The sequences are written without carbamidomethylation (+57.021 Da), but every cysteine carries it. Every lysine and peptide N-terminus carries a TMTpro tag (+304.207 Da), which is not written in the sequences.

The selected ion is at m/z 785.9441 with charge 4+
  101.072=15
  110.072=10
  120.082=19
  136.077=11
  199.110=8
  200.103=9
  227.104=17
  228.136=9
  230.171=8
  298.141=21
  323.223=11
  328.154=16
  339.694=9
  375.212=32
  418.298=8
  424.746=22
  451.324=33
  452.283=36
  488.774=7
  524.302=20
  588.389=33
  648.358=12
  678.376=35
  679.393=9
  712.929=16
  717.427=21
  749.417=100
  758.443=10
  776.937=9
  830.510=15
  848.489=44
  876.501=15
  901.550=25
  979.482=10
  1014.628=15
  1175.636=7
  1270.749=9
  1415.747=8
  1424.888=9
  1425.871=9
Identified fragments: y1 +K at 451.324; y2 +H at 588.389; y3 +E at 717.427; y4 +L at 830.510; y5 +A at 901.550; y6 +L at 1014.628; y10++ at 712.929; y13++ +PET at 876.501; b1 +F at 452.283; b3 +PE at 678.376; b4 +A at 749.417; b5 +V at 848.489; b9 at 1175.636; internal TP at 199.110; internal QA at 200.103; internal PE at 227.104; internal VQ at 228.136; internal PEA at 298.141; internal TPE at 328.154; immonium Q at 101.072; immonium H at 110.072; immonium F at 120.082
Possible sequences:
#1 FPEAVQAAGLTPETPAEILALEHK 0.99
Modified residues: only the fixed ones
Calculated mass: 3139.7414 Da
Share of listed intensity explained: 71%
Bond coverage: 13 of 23
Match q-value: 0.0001
From protein: Threonine synthase-like 2 (Thnsl2, Q80W22)
Residues: 423-446
Taxon: Mus musculus
Observed mass: 3139.747 Da

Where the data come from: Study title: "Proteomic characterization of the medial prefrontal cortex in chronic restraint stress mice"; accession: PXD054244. The analysed material came from Mus musculus. Chronic restraint stress was used to model depression in mice, and proteins of the medial prefrontal cortex were compared between stressed and control mice by TMT-labelled quantitative proteomics. Differential proteins were analysed for functional enrichment, pointing to synaptic function, autophagy and Wnt2b/beta-catenin signalling. Conditions of this sample: material: medial prefrontal cortex. The sample was digested using trypsin. Instrument: Orbitrap Fusion Lumos.